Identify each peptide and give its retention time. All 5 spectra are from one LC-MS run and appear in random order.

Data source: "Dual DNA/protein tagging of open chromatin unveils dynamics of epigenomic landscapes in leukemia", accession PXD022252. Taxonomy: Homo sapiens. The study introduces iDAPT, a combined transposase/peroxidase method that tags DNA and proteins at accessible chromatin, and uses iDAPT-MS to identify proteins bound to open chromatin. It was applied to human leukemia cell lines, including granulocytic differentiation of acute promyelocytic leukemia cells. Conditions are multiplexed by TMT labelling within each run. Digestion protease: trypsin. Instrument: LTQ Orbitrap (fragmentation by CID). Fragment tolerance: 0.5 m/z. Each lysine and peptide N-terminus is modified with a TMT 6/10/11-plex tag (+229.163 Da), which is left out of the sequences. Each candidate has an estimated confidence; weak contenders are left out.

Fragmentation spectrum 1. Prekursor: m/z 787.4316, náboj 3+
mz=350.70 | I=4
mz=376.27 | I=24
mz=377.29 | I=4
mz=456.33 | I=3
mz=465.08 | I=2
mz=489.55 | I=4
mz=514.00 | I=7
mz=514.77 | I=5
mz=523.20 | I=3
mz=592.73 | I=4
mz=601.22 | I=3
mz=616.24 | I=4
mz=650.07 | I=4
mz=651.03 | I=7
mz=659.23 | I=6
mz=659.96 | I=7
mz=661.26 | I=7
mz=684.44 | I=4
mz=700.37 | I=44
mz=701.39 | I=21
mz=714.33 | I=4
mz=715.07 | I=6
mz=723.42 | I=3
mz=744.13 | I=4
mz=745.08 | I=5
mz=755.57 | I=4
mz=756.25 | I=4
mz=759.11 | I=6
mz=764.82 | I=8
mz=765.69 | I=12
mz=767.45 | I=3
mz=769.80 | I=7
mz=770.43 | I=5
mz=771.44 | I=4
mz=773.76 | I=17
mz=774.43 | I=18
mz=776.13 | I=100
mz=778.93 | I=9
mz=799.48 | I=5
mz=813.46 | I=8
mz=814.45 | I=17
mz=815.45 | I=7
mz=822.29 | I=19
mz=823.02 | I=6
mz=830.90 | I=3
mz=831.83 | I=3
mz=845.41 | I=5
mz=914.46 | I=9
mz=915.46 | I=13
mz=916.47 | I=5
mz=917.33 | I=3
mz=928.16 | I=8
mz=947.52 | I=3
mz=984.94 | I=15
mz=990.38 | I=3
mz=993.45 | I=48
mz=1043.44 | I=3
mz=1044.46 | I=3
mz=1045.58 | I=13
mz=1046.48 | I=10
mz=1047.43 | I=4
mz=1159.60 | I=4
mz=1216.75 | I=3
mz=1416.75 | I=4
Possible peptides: {"TQADVTTVNGTQTNPNIK": "secure"}
Interpreted peaks:
mz=350.70 | I=4 | id=y(4)^2+
mz=376.27 | I=24 | id=y(1)
mz=377.29 | I=4 | id=y(1) isotope
mz=456.33 | I=3 | id=?
mz=465.08 | I=2 | id=?
mz=489.55 | I=4 | id=?
mz=514.00 | I=7 | id=?
mz=514.77 | I=5 | id=?
mz=523.20 | I=3 | id=?
mz=592.73 | I=4 | id=?
mz=601.22 | I=3 | id=y(9)^2+
mz=616.24 | I=4 | id=?
mz=650.07 | I=4 | id=?
mz=651.03 | I=7 | id=?
mz=659.23 | I=6 | id=?
mz=659.96 | I=7 | id=?
mz=661.26 | I=7 | id=?
mz=684.44 | I=4 | id=?
mz=700.37 | I=44 | id=y(4)
mz=701.39 | I=21 | id=y(4) isotope
mz=714.33 | I=4 | id=b(12)-H2O^2+
mz=715.07 | I=6 | id=?
mz=723.42 | I=3 | id=b(12)^2+
mz=744.13 | I=4 | id=?
mz=745.08 | I=5 | id=?
mz=755.57 | I=4 | id=?
mz=756.25 | I=4 | id=?
mz=759.11 | I=6 | id=?
mz=764.82 | I=8 | id=b(13)-H2O^2+
mz=765.69 | I=12 | id=?
mz=767.45 | I=3 | id=?
mz=769.80 | I=7 | id=?
mz=770.43 | I=5 | id=?
mz=771.44 | I=4 | id=?
mz=773.76 | I=17 | id=b(13)^2+
mz=774.43 | I=18 | id=?
mz=776.13 | I=100 | id=?
mz=778.93 | I=9 | id=?
mz=799.48 | I=5 | id=?
mz=813.46 | I=8 | id=?
mz=814.45 | I=17 | id=y(5)
mz=815.45 | I=7 | id=y(5) isotope
mz=822.29 | I=19 | id=b(14)-H2O^2+ or b(14)-NH3^2+
mz=823.02 | I=6 | id=?
mz=830.90 | I=3 | id=b(14)^2+
mz=831.83 | I=3 | id=?
mz=845.41 | I=5 | id=b(6)
mz=914.46 | I=9 | id=?
mz=915.46 | I=13 | id=y(6)
mz=916.47 | I=5 | id=y(6) isotope
mz=917.33 | I=3 | id=?
mz=928.16 | I=8 | id=?
mz=947.52 | I=3 | id=?
mz=984.94 | I=15 | id=?
mz=990.38 | I=3 | id=?
mz=993.45 | I=48 | id=b(17)^2+
mz=1043.44 | I=3 | id=?
mz=1044.46 | I=3 | id=?
mz=1045.58 | I=13 | id=b(8)
mz=1046.48 | I=10 | id=b(8) isotope
mz=1047.43 | I=4 | id=?
mz=1159.60 | I=4 | id=b(9)
mz=1216.75 | I=3 | id=?
mz=1416.75 | I=4 | id=?
Eluted at 20.6 min

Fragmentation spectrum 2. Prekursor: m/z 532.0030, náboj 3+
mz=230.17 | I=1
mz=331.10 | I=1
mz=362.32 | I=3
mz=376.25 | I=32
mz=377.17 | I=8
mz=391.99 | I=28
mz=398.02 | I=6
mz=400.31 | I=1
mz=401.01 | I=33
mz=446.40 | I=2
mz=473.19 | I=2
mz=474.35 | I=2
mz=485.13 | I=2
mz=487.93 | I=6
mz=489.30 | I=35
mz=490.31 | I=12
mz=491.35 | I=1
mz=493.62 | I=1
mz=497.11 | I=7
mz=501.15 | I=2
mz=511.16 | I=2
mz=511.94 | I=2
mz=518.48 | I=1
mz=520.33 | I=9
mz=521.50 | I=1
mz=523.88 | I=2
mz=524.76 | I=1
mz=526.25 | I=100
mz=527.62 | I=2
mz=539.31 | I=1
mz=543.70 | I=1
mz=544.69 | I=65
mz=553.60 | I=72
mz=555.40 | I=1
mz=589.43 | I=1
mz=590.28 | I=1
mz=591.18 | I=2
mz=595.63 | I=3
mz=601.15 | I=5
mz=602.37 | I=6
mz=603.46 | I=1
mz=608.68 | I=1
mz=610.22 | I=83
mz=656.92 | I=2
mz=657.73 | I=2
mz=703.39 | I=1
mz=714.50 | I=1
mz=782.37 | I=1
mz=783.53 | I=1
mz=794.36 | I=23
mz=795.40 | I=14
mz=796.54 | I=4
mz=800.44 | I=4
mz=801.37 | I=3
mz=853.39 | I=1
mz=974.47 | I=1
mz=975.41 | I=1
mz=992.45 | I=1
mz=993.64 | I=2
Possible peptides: {"TPTPPAPTLLK": "secure"}
Interpreted peaks:
mz=230.17 | I=1 | id=?
mz=331.10 | I=1 | id=?
mz=362.32 | I=3 | id=b(5)^2+
mz=376.25 | I=32 | id=y(1)
mz=377.17 | I=8 | id=y(1) isotope
mz=391.99 | I=28 | id=y(5)-H2O^2+
mz=398.02 | I=6 | id=?
mz=400.31 | I=1 | id=?
mz=401.01 | I=33 | id=y(5)^2+
mz=446.40 | I=2 | id=b(7)^2+
mz=473.19 | I=2 | id=?
mz=474.35 | I=2 | id=?
mz=485.13 | I=2 | id=?
mz=487.93 | I=6 | id=b(8)-H2O^2+
mz=489.30 | I=35 | id=y(2)
mz=490.31 | I=12 | id=y(2) isotope
mz=491.35 | I=1 | id=?
mz=493.62 | I=1 | id=?
mz=497.11 | I=7 | id=?
mz=501.15 | I=2 | id=?
mz=511.16 | I=2 | id=b(3)-H2O
mz=511.94 | I=2 | id=?
mz=518.48 | I=1 | id=?
mz=520.33 | I=9 | id=?
mz=521.50 | I=1 | id=?
mz=523.88 | I=2 | id=?
mz=524.76 | I=1 | id=?
mz=526.25 | I=100 | id=precursor-H2O^3+
mz=527.62 | I=2 | id=?
mz=539.31 | I=1 | id=?
mz=543.70 | I=1 | id=?
mz=544.69 | I=65 | id=?
mz=553.60 | I=72 | id=b(9)^2+
mz=555.40 | I=1 | id=?
mz=589.43 | I=1 | id=?
mz=590.28 | I=1 | id=?
mz=591.18 | I=2 | id=?
mz=595.63 | I=3 | id=?
mz=601.15 | I=5 | id=?
mz=602.37 | I=6 | id=y(3)
mz=603.46 | I=1 | id=y(3) isotope
mz=608.68 | I=1 | id=?
mz=610.22 | I=83 | id=b(10)^2+
mz=656.92 | I=2 | id=?
mz=657.73 | I=2 | id=?
mz=703.39 | I=1 | id=?
mz=714.50 | I=1 | id=?
mz=782.37 | I=1 | id=?
mz=783.53 | I=1 | id=?
mz=794.36 | I=23 | id=b(6)
mz=795.40 | I=14 | id=b(6) isotope
mz=796.54 | I=4 | id=?
mz=800.44 | I=4 | id=y(5)
mz=801.37 | I=3 | id=?
mz=853.39 | I=1 | id=?
mz=974.47 | I=1 | id=?
mz=975.41 | I=1 | id=?
mz=992.45 | I=1 | id=?
mz=993.64 | I=2 | id=?
Eluted at 47.3 min

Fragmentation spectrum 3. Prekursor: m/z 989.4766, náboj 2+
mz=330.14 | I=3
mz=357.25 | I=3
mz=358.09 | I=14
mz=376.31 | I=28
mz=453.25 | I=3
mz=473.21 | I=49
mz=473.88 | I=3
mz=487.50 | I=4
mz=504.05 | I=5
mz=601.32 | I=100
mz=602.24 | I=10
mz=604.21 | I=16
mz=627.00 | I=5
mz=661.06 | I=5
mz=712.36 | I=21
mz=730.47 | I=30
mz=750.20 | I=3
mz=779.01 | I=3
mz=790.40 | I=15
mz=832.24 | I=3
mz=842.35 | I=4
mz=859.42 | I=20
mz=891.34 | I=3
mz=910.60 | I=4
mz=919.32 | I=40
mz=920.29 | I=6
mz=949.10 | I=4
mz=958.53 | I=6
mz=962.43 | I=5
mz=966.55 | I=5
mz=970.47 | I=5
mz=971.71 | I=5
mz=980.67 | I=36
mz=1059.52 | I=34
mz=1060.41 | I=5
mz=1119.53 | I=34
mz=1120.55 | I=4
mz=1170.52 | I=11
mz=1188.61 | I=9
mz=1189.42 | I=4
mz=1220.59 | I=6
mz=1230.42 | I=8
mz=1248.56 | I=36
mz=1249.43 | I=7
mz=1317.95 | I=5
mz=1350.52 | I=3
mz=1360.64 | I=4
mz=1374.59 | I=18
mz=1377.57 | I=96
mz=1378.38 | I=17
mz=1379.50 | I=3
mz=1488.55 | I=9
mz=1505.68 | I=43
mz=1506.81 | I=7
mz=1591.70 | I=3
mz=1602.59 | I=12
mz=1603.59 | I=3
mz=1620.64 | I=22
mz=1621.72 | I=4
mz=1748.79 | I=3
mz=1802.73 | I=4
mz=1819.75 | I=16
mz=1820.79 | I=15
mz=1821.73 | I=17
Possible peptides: {"QDMGEEAEEEPQK": "secure"}
Interpreted peaks:
mz=330.14 | I=3 | id=a(1)
mz=357.25 | I=3 | id=?
mz=358.09 | I=14 | id=b(1)
mz=376.31 | I=28 | id=y(1)
mz=453.25 | I=3 | id=?
mz=473.21 | I=49 | id=b(2)
mz=473.88 | I=3 | id=?
mz=487.50 | I=4 | id=?
mz=504.05 | I=5 | id=?
mz=601.32 | I=100 | id=y(3)
mz=602.24 | I=10 | id=y(3) isotope
mz=604.21 | I=16 | id=b(3)
mz=627.00 | I=5 | id=?
mz=661.06 | I=5 | id=?
mz=712.36 | I=21 | id=y(4)-H2O
mz=730.47 | I=30 | id=y(4)
mz=750.20 | I=3 | id=?
mz=779.01 | I=3 | id=?
mz=790.40 | I=15 | id=b(5)
mz=832.24 | I=3 | id=?
mz=842.35 | I=4 | id=y(5)-NH3
mz=859.42 | I=20 | id=y(5)
mz=891.34 | I=3 | id=a(6)
mz=910.60 | I=4 | id=?
mz=919.32 | I=40 | id=b(6)
mz=920.29 | I=6 | id=b(6) isotope
mz=949.10 | I=4 | id=?
mz=958.53 | I=6 | id=?
mz=962.43 | I=5 | id=a(7)
mz=966.55 | I=5 | id=?
mz=970.47 | I=5 | id=y(6)-H2O
mz=971.71 | I=5 | id=?
mz=980.67 | I=36 | id=precursor-H2O^2+
mz=1059.52 | I=34 | id=y(7)
mz=1060.41 | I=5 | id=y(7) isotope
mz=1119.53 | I=34 | id=b(8)
mz=1120.55 | I=4 | id=b(8) isotope
mz=1170.52 | I=11 | id=y(8)-H2O
mz=1188.61 | I=9 | id=y(8)
mz=1189.42 | I=4 | id=y(8) isotope
mz=1220.59 | I=6 | id=?
mz=1230.42 | I=8 | id=b(9)-H2O
mz=1248.56 | I=36 | id=b(9)
mz=1249.43 | I=7 | id=b(9) isotope
mz=1317.95 | I=5 | id=?
mz=1350.52 | I=3 | id=?
mz=1360.64 | I=4 | id=b(10)-NH3
mz=1374.59 | I=18 | id=y(10)
mz=1377.57 | I=96 | id=b(10)
mz=1378.38 | I=17 | id=b(10) isotope
mz=1379.50 | I=3 | id=?
mz=1488.55 | I=9 | id=y(11)-NH3
mz=1505.68 | I=43 | id=y(11)
mz=1506.81 | I=7 | id=y(11) isotope
mz=1591.70 | I=3 | id=?
mz=1602.59 | I=12 | id=b(12)
mz=1603.59 | I=3 | id=?
mz=1620.64 | I=22 | id=y(12)
mz=1621.72 | I=4 | id=y(12) isotope
mz=1748.79 | I=3 | id=?
mz=1802.73 | I=4 | id=?
mz=1819.75 | I=16 | id=?
mz=1820.79 | I=15 | id=?
mz=1821.73 | I=17 | id=?
Eluted at 10.6 min

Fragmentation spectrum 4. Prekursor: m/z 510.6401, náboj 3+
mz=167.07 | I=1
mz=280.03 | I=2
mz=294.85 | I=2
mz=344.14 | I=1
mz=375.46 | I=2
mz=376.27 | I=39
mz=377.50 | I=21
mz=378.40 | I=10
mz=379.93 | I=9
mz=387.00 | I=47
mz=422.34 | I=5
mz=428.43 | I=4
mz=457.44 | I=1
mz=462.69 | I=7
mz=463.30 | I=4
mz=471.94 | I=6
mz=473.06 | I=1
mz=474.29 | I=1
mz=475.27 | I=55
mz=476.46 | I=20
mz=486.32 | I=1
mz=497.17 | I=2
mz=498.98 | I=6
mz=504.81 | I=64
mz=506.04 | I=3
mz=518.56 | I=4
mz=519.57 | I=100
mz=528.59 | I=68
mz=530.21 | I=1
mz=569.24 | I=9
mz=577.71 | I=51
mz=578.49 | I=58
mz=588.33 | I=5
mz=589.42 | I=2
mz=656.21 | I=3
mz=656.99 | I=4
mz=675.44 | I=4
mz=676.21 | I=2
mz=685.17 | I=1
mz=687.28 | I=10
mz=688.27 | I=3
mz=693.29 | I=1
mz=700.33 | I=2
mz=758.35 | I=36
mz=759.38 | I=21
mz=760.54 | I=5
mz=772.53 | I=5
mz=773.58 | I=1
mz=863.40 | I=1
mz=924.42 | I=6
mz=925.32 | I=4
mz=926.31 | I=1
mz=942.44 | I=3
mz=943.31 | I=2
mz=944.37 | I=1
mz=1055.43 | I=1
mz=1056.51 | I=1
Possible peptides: {"AWAEAPSLVK": "secure"}
Interpreted peaks:
mz=167.07 | I=1 | id=?
mz=280.03 | I=2 | id=?
mz=294.85 | I=2 | id=y(3)^2+
mz=344.14 | I=1 | id=?
mz=375.46 | I=2 | id=?
mz=376.27 | I=39 | id=y(1)
mz=377.50 | I=21 | id=?
mz=378.40 | I=10 | id=?
mz=379.93 | I=9 | id=b(5)^2+
mz=387.00 | I=47 | id=y(5)^2+
mz=422.34 | I=5 | id=y(6)^2+
mz=428.43 | I=4 | id=b(6)^2+
mz=457.44 | I=1 | id=?
mz=462.69 | I=7 | id=b(7)-H2O^2+
mz=463.30 | I=4 | id=?
mz=471.94 | I=6 | id=b(7)^2+
mz=473.06 | I=1 | id=?
mz=474.29 | I=1 | id=?
mz=475.27 | I=55 | id=y(2)
mz=476.46 | I=20 | id=y(2) isotope
mz=486.32 | I=1 | id=?
mz=497.17 | I=2 | id=?
mz=498.98 | I=6 | id=?
mz=504.81 | I=64 | id=precursor-H2O^3+
mz=506.04 | I=3 | id=?
mz=518.56 | I=4 | id=?
mz=519.57 | I=100 | id=b(8)-H2O^2+
mz=528.59 | I=68 | id=b(8)^2+
mz=530.21 | I=1 | id=?
mz=569.24 | I=9 | id=b(9)-H2O^2+ or b(9)-NH3^2+
mz=577.71 | I=51 | id=b(9)^2+
mz=578.49 | I=58 | id=?
mz=588.33 | I=5 | id=y(3)
mz=589.42 | I=2 | id=y(3) isotope
mz=656.21 | I=3 | id=?
mz=656.99 | I=4 | id=?
mz=675.44 | I=4 | id=y(4)
mz=676.21 | I=2 | id=?
mz=685.17 | I=1 | id=?
mz=687.28 | I=10 | id=b(4)
mz=688.27 | I=3 | id=b(4) isotope
mz=693.29 | I=1 | id=?
mz=700.33 | I=2 | id=?
mz=758.35 | I=36 | id=b(5)
mz=759.38 | I=21 | id=b(5) isotope
mz=760.54 | I=5 | id=?
mz=772.53 | I=5 | id=y(5)
mz=773.58 | I=1 | id=y(5) isotope
mz=863.40 | I=1 | id=?
mz=924.42 | I=6 | id=b(7)-H2O
mz=925.32 | I=4 | id=b(7)-H2O isotope
mz=926.31 | I=1 | id=?
mz=942.44 | I=3 | id=b(7)
mz=943.31 | I=2 | id=b(7) isotope
mz=944.37 | I=1 | id=?
mz=1055.43 | I=1 | id=?
mz=1056.51 | I=1 | id=?
Eluted at 51.5 min

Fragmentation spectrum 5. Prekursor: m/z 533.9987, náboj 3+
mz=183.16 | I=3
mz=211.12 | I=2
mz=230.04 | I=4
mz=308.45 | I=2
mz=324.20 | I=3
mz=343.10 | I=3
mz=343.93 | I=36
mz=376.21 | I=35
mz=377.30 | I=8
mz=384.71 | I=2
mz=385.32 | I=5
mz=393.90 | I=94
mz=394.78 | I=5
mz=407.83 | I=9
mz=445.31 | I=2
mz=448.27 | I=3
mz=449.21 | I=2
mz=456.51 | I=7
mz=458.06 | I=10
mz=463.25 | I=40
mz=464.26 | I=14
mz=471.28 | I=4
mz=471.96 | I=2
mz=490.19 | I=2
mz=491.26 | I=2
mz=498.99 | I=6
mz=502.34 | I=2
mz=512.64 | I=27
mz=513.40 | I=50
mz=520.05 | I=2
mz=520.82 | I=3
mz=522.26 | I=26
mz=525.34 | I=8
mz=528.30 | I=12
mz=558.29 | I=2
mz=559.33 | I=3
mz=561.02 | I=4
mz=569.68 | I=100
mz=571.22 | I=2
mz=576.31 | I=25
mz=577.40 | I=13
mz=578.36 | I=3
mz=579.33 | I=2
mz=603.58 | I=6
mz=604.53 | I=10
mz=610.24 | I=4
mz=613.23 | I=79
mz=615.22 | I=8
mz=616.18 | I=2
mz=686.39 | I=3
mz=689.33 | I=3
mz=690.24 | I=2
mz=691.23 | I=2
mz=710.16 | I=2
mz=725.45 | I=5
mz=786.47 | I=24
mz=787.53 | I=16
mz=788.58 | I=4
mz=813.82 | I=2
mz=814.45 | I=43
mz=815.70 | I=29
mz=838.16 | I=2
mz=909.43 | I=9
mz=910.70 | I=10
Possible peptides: {"IITQQVQPSK": "probable"}
Interpreted peaks:
mz=183.16 | I=3 | id=?
mz=211.12 | I=2 | id=?
mz=230.04 | I=4 | id=?
mz=308.45 | I=2 | id=?
mz=324.20 | I=3 | id=?
mz=343.10 | I=3 | id=?
mz=343.93 | I=36 | id=?
mz=376.21 | I=35 | id=y(1)
mz=377.30 | I=8 | id=y(1) isotope
mz=384.71 | I=2 | id=?
mz=385.32 | I=5 | id=?
mz=393.90 | I=94 | id=y(5)^2+
mz=394.78 | I=5 | id=?
mz=407.83 | I=9 | id=?
mz=445.31 | I=2 | id=?
mz=448.27 | I=3 | id=?
mz=449.21 | I=2 | id=?
mz=456.51 | I=7 | id=?
mz=458.06 | I=10 | id=y(6)^2+
mz=463.25 | I=40 | id=y(2)
mz=464.26 | I=14 | id=y(2) isotope
mz=471.28 | I=4 | id=?
mz=471.96 | I=2 | id=?
mz=490.19 | I=2 | id=?
mz=491.26 | I=2 | id=?
mz=498.99 | I=6 | id=?
mz=502.34 | I=2 | id=?
mz=512.64 | I=27 | id=?
mz=513.40 | I=50 | id=y(7)-H2O^2+
mz=520.05 | I=2 | id=?
mz=520.82 | I=3 | id=b(7)^2+
mz=522.26 | I=26 | id=y(7)^2+
mz=525.34 | I=8 | id=?
mz=528.30 | I=12 | id=precursor-H2O^3+
mz=558.29 | I=2 | id=?
mz=559.33 | I=3 | id=?
mz=561.02 | I=4 | id=?
mz=569.68 | I=100 | id=b(8)^2+
mz=571.22 | I=2 | id=?
mz=576.31 | I=25 | id=?
mz=577.40 | I=13 | id=?
mz=578.36 | I=3 | id=?
mz=579.33 | I=2 | id=?
mz=603.58 | I=6 | id=?
mz=604.53 | I=10 | id=?
mz=610.24 | I=4 | id=?
mz=613.23 | I=79 | id=b(9)^2+
mz=615.22 | I=8 | id=?
mz=616.18 | I=2 | id=?
mz=686.39 | I=3 | id=?
mz=689.33 | I=3 | id=?
mz=690.24 | I=2 | id=?
mz=691.23 | I=2 | id=?
mz=710.16 | I=2 | id=?
mz=725.45 | I=5 | id=?
mz=786.47 | I=24 | id=?
mz=787.53 | I=16 | id=?
mz=788.58 | I=4 | id=?
mz=813.82 | I=2 | id=?
mz=814.45 | I=43 | id=?
mz=815.70 | I=29 | id=?
mz=838.16 | I=2 | id=?
mz=909.43 | I=9 | id=?
mz=910.70 | I=10 | id=?
Eluted at 31.7 min